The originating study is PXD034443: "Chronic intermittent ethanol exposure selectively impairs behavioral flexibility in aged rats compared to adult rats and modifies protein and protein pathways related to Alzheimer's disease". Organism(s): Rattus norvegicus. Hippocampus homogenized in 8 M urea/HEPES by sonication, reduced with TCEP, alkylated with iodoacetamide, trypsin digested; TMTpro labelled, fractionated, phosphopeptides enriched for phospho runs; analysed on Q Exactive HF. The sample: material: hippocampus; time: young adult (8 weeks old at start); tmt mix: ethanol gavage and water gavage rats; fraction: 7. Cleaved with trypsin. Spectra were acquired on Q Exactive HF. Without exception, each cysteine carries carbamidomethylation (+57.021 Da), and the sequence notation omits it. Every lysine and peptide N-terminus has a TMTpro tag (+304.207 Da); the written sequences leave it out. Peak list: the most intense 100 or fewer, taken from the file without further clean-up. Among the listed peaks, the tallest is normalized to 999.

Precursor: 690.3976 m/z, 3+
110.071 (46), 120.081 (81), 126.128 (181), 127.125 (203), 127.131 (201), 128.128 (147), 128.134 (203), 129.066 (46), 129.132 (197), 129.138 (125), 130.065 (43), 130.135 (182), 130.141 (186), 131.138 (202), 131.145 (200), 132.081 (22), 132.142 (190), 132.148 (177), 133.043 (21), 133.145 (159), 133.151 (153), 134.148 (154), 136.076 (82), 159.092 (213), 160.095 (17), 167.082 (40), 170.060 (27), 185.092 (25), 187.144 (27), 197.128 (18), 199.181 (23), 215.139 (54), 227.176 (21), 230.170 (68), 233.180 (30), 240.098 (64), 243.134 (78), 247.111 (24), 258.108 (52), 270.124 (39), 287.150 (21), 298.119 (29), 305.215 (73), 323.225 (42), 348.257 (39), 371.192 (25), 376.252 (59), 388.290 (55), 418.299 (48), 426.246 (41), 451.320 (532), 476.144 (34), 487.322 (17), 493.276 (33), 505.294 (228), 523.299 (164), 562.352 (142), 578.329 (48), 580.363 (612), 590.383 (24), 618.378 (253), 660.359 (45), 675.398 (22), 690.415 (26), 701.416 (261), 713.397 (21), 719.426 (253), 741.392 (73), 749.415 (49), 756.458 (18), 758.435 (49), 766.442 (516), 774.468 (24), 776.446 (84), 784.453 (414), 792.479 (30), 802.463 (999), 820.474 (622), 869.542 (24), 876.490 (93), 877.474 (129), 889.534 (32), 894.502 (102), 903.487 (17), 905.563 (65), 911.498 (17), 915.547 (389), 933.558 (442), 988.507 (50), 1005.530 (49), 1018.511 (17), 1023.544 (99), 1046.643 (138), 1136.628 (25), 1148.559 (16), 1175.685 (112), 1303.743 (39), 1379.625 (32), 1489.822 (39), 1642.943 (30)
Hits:
1. AELTTLLEQWEK, firm
Mods: only the fixed ones | Formula: C82[13C]14H155N17[15N]4O28 | Theoretical neutral mass: 2068.1702 Da | Backbone bonds with an ion: 11 of 11 | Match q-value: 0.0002 | Protein match: DDB1 and CUL4 associated factor 1 (Dcaf1, A0ABK0LL35) | Location: 12-23
Fragment matches: 126.128 = reporter ion; 127.125 = reporter ion; 127.131 = reporter ion; 128.128 = reporter ion; 128.134 = reporter ion; 129.132 = reporter ion; 129.138 = reporter ion; 130.135 = reporter ion; 130.141 = reporter ion; 131.138 = reporter ion; 131.145 = reporter ion; 132.142 = reporter ion; 132.148 = reporter ion; 133.145 = reporter ion; 133.151 = reporter ion; 134.148 = reporter ion; 159.092 = Imm-W; 160.095 = Imm-W iso1; 187.144 = internal-LT-CO; 197.128 = internal-LT-H2O; 199.181 = internal-LL-CO; 215.139 = internal-LT; 227.176 = internal-LL; 240.098 = internal-EQ-H2O; 243.134 = internal-EL; 258.108 = internal-EQ; 305.215 = tag ion; 348.257 = a(1); 371.192 = internal-LEQ; 376.252 = b(1); 451.320 = y(1); 505.294 = b(2); 562.352 = y(2)-H2O; 580.363 = y(2); 590.383 = a(3); 618.378 = b(3); 701.416 = b(4)-H2O; 719.426 = b(4); 749.415 = y(3)-NH3; 766.442 = y(3); 792.479 = a(5); 802.463 = b(5)-H2O; 820.474 = b(5); 876.490 = y(4)-H2O; 877.474 = y(4)-NH3; 894.502 = y(4); 905.563 = a(6); 915.547 = b(6)-H2O; 933.558 = b(6); 1005.530 = y(5)-H2O; 1023.544 = y(5); 1046.643 = b(7); 1136.628 = y(6); 1175.685 = b(8); 1303.743 = b(9); 1489.822 = b(10)